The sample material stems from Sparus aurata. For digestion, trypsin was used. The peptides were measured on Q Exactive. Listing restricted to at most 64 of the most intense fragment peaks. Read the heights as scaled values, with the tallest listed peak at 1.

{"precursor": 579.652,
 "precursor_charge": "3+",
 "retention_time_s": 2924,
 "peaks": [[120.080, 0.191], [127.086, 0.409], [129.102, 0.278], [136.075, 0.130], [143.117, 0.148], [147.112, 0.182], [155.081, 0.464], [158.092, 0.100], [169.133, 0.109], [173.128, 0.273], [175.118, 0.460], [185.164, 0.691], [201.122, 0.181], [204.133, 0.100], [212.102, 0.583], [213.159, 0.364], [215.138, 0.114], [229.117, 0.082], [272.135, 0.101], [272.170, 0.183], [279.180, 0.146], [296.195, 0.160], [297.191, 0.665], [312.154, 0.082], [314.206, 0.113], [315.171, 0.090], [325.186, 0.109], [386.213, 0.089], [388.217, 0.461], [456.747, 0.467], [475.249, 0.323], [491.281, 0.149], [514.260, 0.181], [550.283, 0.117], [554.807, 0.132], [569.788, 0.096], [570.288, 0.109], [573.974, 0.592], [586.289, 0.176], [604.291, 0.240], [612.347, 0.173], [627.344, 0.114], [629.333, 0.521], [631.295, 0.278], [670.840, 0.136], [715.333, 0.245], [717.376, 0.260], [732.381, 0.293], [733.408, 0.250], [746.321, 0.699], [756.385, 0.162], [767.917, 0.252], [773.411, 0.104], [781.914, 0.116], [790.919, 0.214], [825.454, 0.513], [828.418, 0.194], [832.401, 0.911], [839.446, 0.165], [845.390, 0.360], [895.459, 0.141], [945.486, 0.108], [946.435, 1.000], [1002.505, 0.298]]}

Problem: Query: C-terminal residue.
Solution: Arginine [R].

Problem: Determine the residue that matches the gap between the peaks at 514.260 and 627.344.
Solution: The residue mass of leucine or isoleucine (L/I) is 113.084, which matches the gap of 113.084.

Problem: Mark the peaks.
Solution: 175.118 y1; 629.333 y6; 315.171 y6++; 825.454 y8; 491.281 y9++; 612.347 y11++; 733.408 y13++; 790.919 y14++; 272.135 b2; 514.260 b4; 627.344 b5; 756.385 b6; 456.747 b7++; 554.807 b9++; 732.381 b13++; 781.914 b14++; 158.092 y1-NH3; 895.459 b7-NH3; 573.974 prec-NH3+++

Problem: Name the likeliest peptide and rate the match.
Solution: RDLEIERPVPGSNVR - firm
Probable co-eluting peptide: GPGIDIESPSGK, charge 2, m/z 578.80; its peaks: 147.112 y1; 155.081 b2; 204.133 y2; 212.102 b3; 325.186 b4; 388.217 y4; 475.249 y5; 604.291 y6; 717.376 y7; 832.401 y8; 945.486 y9; 1002.505 y10